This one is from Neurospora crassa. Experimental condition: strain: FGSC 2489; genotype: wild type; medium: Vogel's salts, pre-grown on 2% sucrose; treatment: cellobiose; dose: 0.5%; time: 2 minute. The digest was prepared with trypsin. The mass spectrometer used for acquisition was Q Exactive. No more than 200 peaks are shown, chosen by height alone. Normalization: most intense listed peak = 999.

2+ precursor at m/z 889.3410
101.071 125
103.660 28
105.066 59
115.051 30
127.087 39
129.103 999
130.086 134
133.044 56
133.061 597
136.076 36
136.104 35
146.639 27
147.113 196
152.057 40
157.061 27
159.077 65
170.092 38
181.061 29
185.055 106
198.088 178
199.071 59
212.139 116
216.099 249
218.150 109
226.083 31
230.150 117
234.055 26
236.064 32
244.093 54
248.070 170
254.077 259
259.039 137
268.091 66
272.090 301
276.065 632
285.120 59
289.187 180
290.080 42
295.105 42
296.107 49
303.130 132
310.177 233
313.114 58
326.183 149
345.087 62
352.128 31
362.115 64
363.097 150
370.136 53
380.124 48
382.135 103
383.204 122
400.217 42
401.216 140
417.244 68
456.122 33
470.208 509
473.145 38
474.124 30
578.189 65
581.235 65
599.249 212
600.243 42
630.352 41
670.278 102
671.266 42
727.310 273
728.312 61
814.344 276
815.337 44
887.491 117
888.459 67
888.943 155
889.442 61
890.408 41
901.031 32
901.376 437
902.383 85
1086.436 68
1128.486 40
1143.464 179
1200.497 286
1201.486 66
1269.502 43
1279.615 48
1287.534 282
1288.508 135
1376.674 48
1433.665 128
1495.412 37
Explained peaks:
* 147.113 = y1
* 310.177 = y2
* 470.208 = y3
* 599.249 = y4
* 727.310 = y6
* 814.344 = y7
* 901.376 = y8
* 1200.497 = y12
* 1287.534 = y13
* 276.065 = b2
* 363.097 = b3
* 578.189 = b5
* 129.103 = y1-H2O
* 130.086 = y1-NH3
* 581.235 = y4-H2O
* 345.087 = b3-H2O
* 473.145 = b4-H2O
* 248.070 = a2
* 115.051 = internal GG
* 198.088 = internal SQ-H2O
* 216.099 = internal SQ
* 285.120 = internal SQS-H2O
* 290.080 = internal EC(+57.02)
* 303.130 = internal SQS
* 101.071 = Imm-Q
* 133.044 = Imm-C(cam)
* 136.076 = Imm-Y
* 728.312 = y6 M+1
* 902.383 = y8 M+1
Leading candidate: DC(+57.02)SQSGGGQSSGAEC(+57.02)YK (0.99)
Mods: carbamidomethylation on C2 and carbamidomethylation on C15
Elemental formula: C67H104N22O31S2
Calculated mass: 1776.6679 Da
Mass error: -0.3 ppm
Matched intensity: 54%
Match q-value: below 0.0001
Taxon: Neurospora crassa
Neutral mass: 1776.667 Da
Residues the ladder does not order: D1-C2, G6-Q9, G12-A13